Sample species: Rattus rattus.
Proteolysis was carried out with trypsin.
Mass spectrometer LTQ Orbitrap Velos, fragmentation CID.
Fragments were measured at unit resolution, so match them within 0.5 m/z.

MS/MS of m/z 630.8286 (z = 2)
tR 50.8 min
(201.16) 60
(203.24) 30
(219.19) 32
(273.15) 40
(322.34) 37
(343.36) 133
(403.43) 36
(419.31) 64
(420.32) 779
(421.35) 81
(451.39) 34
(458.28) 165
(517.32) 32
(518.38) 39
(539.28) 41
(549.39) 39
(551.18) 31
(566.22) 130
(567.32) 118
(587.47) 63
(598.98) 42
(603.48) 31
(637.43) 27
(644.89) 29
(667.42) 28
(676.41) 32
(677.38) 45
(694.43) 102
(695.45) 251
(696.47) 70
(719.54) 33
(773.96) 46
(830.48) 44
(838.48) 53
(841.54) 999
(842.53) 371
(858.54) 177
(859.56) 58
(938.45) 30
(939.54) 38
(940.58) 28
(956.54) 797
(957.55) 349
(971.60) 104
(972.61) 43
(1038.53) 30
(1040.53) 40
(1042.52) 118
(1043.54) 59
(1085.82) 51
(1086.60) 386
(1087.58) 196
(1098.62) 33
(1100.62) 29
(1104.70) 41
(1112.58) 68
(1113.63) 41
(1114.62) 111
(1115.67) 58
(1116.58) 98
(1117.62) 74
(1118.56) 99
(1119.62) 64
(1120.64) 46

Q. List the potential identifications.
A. [iTRAQ8plex]-DFQYIDR
Confidence: 99%

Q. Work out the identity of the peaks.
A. y2-NH3+ 273.15 | y3+ 403.43 | b1+ 420.32 | b1+ 13C 421.35 | y4+ 566.22 | a3+ 667.42 | y5-H2O+ 676.41 | y5+ 694.43 | b3+ 695.45 | b3+ 13C 696.47 | a4+ 830.48 | y6+ 841.54 | y6+ 13C 842.53 | b4+ 858.54 | b4+ 13C 859.56 | b5+ 971.60 | b5+ 13C 972.61 | b6+ 1086.60 | b6+ 13C 1087.58